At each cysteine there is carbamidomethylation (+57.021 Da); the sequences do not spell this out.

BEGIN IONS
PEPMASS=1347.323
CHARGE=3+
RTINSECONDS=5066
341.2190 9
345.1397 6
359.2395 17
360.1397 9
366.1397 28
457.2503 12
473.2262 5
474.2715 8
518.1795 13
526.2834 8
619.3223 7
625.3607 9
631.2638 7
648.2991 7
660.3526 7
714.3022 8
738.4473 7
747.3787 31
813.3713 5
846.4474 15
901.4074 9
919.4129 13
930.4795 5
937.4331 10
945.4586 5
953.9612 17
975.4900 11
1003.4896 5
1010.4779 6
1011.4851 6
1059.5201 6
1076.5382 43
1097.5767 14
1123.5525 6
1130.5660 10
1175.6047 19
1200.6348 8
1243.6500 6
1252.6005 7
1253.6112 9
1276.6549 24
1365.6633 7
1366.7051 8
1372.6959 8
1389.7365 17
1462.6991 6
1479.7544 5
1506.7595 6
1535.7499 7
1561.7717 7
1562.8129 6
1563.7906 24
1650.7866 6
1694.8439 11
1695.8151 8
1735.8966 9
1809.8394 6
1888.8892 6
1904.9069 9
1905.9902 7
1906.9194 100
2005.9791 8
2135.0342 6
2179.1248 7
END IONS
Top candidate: unknown
Observed mass: 4038.947 Da

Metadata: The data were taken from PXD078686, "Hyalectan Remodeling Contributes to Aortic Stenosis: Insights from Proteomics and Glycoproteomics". The sample is from Homo sapiens. Recorded for this sample: material: aortic valve leaflet; extract: 4 M guanidine hydrochloride extract (core matrisome), deglycosylated. Digested with trypsin. Instrument used: Q Exactive HF. Fragmentation used: HCD.